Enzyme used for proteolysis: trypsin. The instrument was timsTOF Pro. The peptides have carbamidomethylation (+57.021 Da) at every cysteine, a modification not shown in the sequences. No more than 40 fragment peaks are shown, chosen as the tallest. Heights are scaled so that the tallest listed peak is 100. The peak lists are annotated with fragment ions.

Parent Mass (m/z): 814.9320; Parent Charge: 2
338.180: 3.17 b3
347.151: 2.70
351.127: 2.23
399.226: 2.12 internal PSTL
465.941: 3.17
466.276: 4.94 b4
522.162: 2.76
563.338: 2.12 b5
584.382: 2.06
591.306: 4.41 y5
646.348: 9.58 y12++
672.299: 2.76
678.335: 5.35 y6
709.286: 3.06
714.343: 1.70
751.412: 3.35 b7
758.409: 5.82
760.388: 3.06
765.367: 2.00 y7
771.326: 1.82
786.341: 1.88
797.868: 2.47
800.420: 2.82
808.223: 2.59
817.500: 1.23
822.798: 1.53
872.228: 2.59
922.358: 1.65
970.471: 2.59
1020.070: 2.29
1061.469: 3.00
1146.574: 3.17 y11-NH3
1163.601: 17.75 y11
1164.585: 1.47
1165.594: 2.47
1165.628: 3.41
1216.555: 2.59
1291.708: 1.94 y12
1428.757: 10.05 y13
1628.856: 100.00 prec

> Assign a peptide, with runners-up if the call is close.
ISHKPSTLSSSDITR, 99%

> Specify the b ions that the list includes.
b3, b4, b5 and b7.

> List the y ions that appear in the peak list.
y5, y6, y7, y11, y12 and y13.

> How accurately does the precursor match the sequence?
The theoretical value, m/z 814.9338, yields a relative error of -2.1 ppm.